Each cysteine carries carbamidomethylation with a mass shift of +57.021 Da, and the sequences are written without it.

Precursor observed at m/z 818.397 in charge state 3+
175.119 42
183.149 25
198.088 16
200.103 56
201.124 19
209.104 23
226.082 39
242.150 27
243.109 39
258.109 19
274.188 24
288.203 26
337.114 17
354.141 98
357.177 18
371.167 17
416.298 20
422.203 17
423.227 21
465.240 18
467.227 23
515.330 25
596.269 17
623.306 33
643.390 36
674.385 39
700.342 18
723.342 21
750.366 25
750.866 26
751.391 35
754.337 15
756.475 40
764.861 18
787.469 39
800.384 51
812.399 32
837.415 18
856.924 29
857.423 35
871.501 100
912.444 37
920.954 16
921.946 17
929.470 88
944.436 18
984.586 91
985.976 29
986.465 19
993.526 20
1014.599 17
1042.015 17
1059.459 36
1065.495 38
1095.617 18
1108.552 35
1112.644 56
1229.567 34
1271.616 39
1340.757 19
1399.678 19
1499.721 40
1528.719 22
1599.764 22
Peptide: QNQLEQLAEQYDELKAEFEK
Probability correct: 99%
Other candidates: none
PTMs: none
Chemical formula: C107H165N27O39
Share of listed intensity explained: 38%
Cleavages seen: 13 of 19
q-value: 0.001
Protein match: DNA-directed RNA polymerase subunit beta (rpoB, Q7N9A4)
Location: 1008-1027
Organism: Photorhabdus laumondii
Precursor neutral mass: 2452.169 Da
Residues whose order the peaks leave open: Q1-N2, L4-E5, E13-L14, A16-E17, F18-K20
Fragment matches:
226.082	b2-17
243.109	b2
354.141	b3-17
371.167	b3
423.227	y3
467.227	b4-17
596.269	b5-17
623.306	y5
700.342	y11^2
723.342	b6-18
751.391	y6
764.861	y12^2
800.384	y13^2
812.399	precursor-18^3
837.415	b7-17
856.924	y14^2
857.423	y14^2 isotope
912.444	y15-17^2
920.954	y15^2
993.526	y8
1042.015	y17^2
1108.552	y9
1271.616	y10
1399.678	y11
1528.719	y12
1599.764	y13

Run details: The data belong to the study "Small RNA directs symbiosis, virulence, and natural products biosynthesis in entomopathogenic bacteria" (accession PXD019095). Species: Photorhabdus laumondii. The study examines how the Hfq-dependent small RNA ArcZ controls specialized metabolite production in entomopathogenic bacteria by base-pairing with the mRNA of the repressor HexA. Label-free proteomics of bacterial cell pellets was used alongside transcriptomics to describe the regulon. Proteins were cut into peptides with trypsin. MS instrument: Q Exactive.